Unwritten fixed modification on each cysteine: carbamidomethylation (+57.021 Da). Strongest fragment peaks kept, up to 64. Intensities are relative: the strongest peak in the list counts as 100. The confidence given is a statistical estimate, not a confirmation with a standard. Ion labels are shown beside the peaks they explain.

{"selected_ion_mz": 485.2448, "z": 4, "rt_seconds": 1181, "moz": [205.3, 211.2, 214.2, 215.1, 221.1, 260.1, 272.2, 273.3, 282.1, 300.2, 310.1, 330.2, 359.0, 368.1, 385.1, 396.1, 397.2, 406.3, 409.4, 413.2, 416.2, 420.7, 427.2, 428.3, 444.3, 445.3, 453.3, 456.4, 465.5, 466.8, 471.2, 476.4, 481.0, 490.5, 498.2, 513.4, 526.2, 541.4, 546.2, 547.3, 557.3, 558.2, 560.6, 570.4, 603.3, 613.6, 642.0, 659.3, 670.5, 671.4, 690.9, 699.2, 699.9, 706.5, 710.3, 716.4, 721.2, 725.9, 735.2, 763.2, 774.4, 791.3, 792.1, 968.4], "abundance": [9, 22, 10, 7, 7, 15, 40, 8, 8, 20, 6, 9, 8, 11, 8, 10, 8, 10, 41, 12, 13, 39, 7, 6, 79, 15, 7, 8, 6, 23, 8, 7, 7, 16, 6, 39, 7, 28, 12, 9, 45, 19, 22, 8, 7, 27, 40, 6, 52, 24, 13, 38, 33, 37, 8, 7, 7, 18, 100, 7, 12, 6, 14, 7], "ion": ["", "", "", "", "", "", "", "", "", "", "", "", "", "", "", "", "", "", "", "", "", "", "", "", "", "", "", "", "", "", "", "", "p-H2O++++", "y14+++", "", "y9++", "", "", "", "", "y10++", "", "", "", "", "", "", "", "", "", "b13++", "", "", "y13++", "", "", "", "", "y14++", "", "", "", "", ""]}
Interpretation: DPEQGLEGSLEQPASPRK
Confidence: probable
Calculated monoisotopic mass: 1936.9490 Da
Mass error: +0.5 ppm
Share of listed intensity explained: 22%
Bonds covered: 5 of 17
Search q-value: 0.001
Taxon: Homo sapiens
Observed mass: 1936.950 Da
Order taken from the database: D1-Q4, L6-G8, L10-P13, A14-K18

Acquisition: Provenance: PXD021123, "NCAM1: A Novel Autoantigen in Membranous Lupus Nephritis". Sample organism: Homo sapiens. Protease: trypsin. Tandem mass spectra were obtained on Orbitrap Fusion Lumos. Fragment masses are of low resolution, good to about 0.5 m/z.